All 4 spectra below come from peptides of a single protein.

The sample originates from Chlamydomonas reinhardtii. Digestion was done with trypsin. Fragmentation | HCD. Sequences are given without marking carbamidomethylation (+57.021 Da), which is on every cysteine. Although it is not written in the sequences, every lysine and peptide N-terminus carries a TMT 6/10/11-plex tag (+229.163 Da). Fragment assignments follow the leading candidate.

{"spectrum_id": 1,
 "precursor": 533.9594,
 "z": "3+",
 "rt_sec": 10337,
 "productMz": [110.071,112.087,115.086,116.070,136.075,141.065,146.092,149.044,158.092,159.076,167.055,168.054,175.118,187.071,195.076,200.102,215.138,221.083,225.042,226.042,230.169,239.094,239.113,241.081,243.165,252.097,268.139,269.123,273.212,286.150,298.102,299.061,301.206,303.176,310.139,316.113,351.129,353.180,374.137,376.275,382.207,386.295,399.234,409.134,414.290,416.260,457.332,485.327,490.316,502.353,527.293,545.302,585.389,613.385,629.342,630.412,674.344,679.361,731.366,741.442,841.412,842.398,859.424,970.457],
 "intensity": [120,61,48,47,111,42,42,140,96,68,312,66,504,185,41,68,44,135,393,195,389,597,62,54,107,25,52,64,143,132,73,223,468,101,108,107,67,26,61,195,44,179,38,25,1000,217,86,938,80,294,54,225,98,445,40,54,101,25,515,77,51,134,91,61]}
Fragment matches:
| m/z | ion |
|---|---|
| 175.118 | y1 +R |
| 303.176 | y2 +Q |
| 416.260 | y3 +L |
| 545.302 | y4 +E |
| 674.344 | y5 +E |
| 731.366 | y6 +G |
| 859.424 | y7 +Q |
| 301.206 | b1 +A |
| 414.290 | b2 +I |
| 485.327 | b3 +A |
| 613.385 | b4 +Q |
| 741.442 | b5 +Q |
| 158.092 | y1-NH3 |
| 286.150 | y2-NH3 |
| 399.234 | y3-NH3 |
| 527.293 | y4-H2O |
| 841.412 | y7-H2O |
| 842.398 | y7-NH3 |
| 970.457 | y8-NH3 |
| 273.212 | a1 |
| 386.295 | a2 |
| 457.332 | a3 |
| 585.389 | a4 |
| 159.076 | internal-GE-CO |
| 187.071 | internal-GE |
| 200.102 | internal-AQ |
| 298.102 | internal-GEE-H2O |
| 316.113 | internal-GEE |
| 112.087 | R-NH3 immonium |
| 230.169 | whole tag |
Top hit: AIAQQQGEELQR (prob. 0.99)

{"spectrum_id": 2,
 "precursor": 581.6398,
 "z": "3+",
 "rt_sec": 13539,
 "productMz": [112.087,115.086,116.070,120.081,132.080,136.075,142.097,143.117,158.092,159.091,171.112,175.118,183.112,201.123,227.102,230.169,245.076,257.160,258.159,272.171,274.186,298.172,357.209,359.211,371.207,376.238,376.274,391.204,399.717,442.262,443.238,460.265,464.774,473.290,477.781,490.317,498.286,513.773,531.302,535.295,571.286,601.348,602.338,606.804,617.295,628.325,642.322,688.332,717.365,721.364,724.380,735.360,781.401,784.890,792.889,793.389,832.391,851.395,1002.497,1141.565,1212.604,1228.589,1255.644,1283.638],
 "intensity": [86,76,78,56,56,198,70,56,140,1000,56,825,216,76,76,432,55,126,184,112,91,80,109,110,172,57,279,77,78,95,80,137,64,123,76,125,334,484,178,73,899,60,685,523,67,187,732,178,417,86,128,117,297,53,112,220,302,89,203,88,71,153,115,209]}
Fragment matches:
| m/z | ion |
|---|---|
| 175.118 | y1 +R |
| 274.186 | y2 +V |
| 460.265 | y3 +W |
| 531.302 | y4 +A |
| 602.338 | y5 +A |
| 717.365 | y6 +D |
| 832.391 | y7 +D |
| 1002.497 | y9 +GL |
| 1228.589 | y11 +PE |
| 359.211 | b1 +E |
| 258.159 | b2++ +R |
| 371.207 | b4++ +PE |
| 399.717 | b5++ +G |
| 513.773 | b7++ +LD |
| 1141.565 | b8 +D |
| 571.286 | b8++ |
| 1212.604 | b9 +A |
| 606.804 | b9++ |
| 1283.638 | b10 +A |
| 642.322 | b10++ |
| 735.360 | b11++ +W |
| 784.890 | b12++ +V |
| 158.092 | y1-NH3 |
| 257.160 | y2-NH3 |
| 443.238 | y3-NH3 |
| 498.286 | b2-NH3 |
| 298.172 | b3-NH3++ |
| 724.380 | b4-NH3 |
| 781.401 | b5-NH3 |
| 391.204 | b5-NH3++ |
| 1255.644 | a10 |
| 143.117 | internal-GL-CO |
| 171.112 | internal-GL |
| 227.102 | internal-PE |
| 112.087 | R-NH3 immonium |
| 159.091 | W immonium |
| 230.169 | whole tag |
Top hit: ERPEGLDDAAWVR (prob. 0.99)

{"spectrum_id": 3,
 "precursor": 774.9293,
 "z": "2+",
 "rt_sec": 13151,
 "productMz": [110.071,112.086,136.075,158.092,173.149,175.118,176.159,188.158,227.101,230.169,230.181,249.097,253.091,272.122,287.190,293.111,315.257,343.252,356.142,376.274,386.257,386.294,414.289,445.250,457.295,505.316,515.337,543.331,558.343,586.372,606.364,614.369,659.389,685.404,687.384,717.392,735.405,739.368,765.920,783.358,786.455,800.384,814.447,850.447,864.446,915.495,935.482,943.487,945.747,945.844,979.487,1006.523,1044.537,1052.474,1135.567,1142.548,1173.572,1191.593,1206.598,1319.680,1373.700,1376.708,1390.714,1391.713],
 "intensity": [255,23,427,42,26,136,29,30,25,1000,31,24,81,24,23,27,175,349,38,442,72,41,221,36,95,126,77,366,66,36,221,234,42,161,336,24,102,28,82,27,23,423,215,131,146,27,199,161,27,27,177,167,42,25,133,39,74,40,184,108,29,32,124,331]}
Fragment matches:
| m/z | ion |
|---|---|
| 376.274 | y1 +K |
| 505.316 | y2 +E |
| 606.364 | y3 +T |
| 735.405 | y4 +E |
| 864.446 | y5 +E |
| 935.482 | y6 +A |
| 1006.523 | y7 +A |
| 1135.567 | y8 +E |
| 1206.598 | y9 +A |
| 343.252 | b1 +L |
| 414.289 | b2 +A |
| 543.331 | b3 +E |
| 614.369 | b4 +A |
| 685.404 | b5 +A |
| 814.447 | b6 +E |
| 943.487 | b7 +E |
| 1044.537 | b8 +T |
| 1173.572 | b9 +E |
| 717.392 | y4-H2O |
| 315.257 | a1 |
| 386.294 | a2 |
| 515.337 | a3 |
| 586.372 | a4 |
| 786.455 | a6 |
| 915.495 | a7 |
| 765.920 | precursor-H2O++ |
| 272.122 | internal-AEA |
| 230.169 | whole tag |
Top hit: LAEAAEETEK (prob. 0.99)

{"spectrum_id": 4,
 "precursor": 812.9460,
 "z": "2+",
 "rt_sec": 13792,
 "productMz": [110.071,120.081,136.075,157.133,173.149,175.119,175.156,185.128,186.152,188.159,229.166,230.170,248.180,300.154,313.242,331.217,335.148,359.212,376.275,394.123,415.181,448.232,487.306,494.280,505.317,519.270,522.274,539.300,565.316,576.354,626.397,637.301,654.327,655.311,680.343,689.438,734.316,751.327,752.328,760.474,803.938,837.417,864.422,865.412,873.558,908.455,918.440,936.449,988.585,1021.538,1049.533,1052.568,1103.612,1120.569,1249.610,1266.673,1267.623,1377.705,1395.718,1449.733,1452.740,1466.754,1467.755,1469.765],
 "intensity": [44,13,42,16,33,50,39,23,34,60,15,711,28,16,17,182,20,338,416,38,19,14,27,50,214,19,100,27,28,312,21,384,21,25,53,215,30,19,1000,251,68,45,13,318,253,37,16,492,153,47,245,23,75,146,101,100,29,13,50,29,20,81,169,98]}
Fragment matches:
| m/z | ion |
|---|---|
| 376.275 | y1 +K |
| 505.317 | y2 +E |
| 576.354 | y3 +A |
| 689.438 | y4 +L |
| 760.474 | y5 +A |
| 873.558 | y6 +I |
| 988.585 | y7 +D |
| 1103.612 | y8 +D |
| 1266.673 | y9 +Y |
| 359.212 | b1 +E |
| 522.274 | b2 +Y |
| 637.301 | b3 +D |
| 752.328 | b4 +D |
| 865.412 | b5 +I |
| 936.449 | b6 +A |
| 1049.533 | b7 +L |
| 1120.569 | b8 +A |
| 1249.610 | b9 +E |
| 487.306 | y2-H2O |
| 734.316 | b4-H2O |
| 918.440 | b6-H2O |
| 331.217 | a1 |
| 494.280 | a2 |
| 837.417 | a5 |
| 908.455 | a6 |
| 1021.538 | a7 |
| 803.938 | precursor-H2O++ |
| 157.133 | internal-IA-CO |
| 185.128 | internal-IA |
| 300.154 | internal-DIA |
| 394.123 | internal-YDD |
| 415.181 | internal-DDIA |
| 136.075 | Y immonium |
| 230.170 | whole tag |
Top hit: EYDDIALAEK (prob. 0.99)

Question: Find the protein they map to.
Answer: Cilia- and flagella-associated protein 43 (CHLRE_08g374700v5, A0A2K3DHL8).